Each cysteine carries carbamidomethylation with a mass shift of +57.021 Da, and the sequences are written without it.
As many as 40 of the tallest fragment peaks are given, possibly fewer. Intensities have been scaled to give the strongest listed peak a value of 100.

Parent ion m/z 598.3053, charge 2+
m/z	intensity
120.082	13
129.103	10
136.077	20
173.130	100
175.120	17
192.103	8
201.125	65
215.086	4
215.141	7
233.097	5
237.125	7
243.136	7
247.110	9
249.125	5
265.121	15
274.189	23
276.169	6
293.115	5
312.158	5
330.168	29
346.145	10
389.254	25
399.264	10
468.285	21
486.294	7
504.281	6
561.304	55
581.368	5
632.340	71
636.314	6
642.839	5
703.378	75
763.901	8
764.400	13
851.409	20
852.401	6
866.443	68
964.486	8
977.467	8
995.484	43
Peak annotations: 175.120 is y1 +R; 276.169 is y2 +T; 389.254 is y3 +I; 504.281 is y4 +D; 561.304 is y5 +G; 632.340 is y6 +A; 703.378 is y7 +A; 866.443 is y8 +Y; 995.484 is y9 +E; 201.125 is b2 +SL; 330.168 is b3 +E; 977.467 is y9-H2O; 312.158 is b3-H2O; 173.130 is a2; 215.141 is IT internal; 243.136 is LE internal; 265.121 is EY-CO internal; 293.115 is EY internal; 136.077 is imm(Y)
Proposed sequence: SLEYAAGDITR
Posterior probability: 99%
Modifications: none; Formula: C51H82N14O19; Calculated monoisotopic mass: 1194.5881 Da; Precursor error: +6.7 ppm; Share of listed intensity explained: 75%; Backbone bonds with an ion: 9 of 10; Taxon: Homo sapiens; Order not shown by the fragments: S1-L2

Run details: Sampled organism(s): Homo sapiens. The technique used to fragment the peptides was HCD.